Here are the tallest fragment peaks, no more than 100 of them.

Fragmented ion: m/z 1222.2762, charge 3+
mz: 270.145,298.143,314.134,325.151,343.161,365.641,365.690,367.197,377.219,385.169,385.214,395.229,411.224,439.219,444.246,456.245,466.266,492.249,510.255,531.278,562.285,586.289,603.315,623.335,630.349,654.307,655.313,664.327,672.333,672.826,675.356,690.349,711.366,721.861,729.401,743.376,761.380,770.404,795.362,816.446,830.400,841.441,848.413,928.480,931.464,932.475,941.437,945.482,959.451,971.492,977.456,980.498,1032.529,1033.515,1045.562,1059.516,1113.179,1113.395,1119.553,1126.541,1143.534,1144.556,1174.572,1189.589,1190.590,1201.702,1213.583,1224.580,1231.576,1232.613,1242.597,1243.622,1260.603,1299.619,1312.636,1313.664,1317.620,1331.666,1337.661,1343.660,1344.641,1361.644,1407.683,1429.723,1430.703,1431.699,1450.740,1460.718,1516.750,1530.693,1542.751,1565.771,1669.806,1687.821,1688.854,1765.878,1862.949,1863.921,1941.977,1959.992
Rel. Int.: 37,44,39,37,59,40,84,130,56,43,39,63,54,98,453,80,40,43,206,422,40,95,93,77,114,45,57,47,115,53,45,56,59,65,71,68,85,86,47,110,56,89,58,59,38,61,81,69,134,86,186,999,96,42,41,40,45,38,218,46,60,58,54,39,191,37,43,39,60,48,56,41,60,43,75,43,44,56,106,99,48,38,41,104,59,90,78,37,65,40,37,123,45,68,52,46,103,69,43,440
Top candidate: QVDLFSASEPSVTVSSAPPTVDLFASSESVVSPEAK
Match confidence: near certain
Precursor mass error: +0.7 ppm
Share of listed intensity explained: 69%
Backbone bonds with an ion: 26 of 35
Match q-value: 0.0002
Residues the ladder does not order: Q1-D3, P10-V12, S16-A17, T20-V21, P33-K36
Marked peaks: {"y4": 444.25, "y5": 531.28, "y6": 630.35, "y7": 729.40, "y8": 816.45, "y9": 945.48, "y10": 1032.53, "y11": 1119.55, "y12": 1190.59, "y13": 1337.66, "y14": 1450.74, "y15": 1565.77, "y17": 1765.88, "y18": 1862.95, "y19": 1959.99, "y19++": 980.50, "y21++": 1059.52, "b3": 343.16, "b4": 456.25, "b5": 603.32, "b6": 690.35, "b7": 761.38, "b8": 848.41, "b9": 977.46, "b12": 1260.60, "b13": 1361.64, "b14": 1460.72, "y19-H2O": 1941.98, "y19-H2O++": 971.49, "y25-H2O++": 1243.62, "b3-H2O": 325.15, "b4-NH3": 439.22, "b5-NH3": 586.29, "b6-H2O": 672.33, "b7-H2O": 743.38, "b8-H2O": 830.40, "b9-H2O": 959.45, "b11-H2O": 1143.53, "b12-H2O": 1242.60, "b13-H2O": 1343.66, "b13-NH3": 1344.64, "b17-H2O": 1687.82, "a12": 1232.61, "int(SEP)": 314.13, "int(APPT)": 367.20, "int(ASEP)": 385.17, "int(PPTV)": 395.23, "int(PPTVD)": 510.26, "int(PPTVDL)": 623.34}

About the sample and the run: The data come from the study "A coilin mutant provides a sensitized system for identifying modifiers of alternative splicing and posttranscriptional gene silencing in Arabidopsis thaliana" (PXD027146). The sample material stems from Arabidopsis thaliana. Experimental condition: strain: Col-0; material: seedlings; time: 2 weeks old. Cleaved with trypsin. For these measurements the instrument was Q Exactive and fragmentation was done by HCD.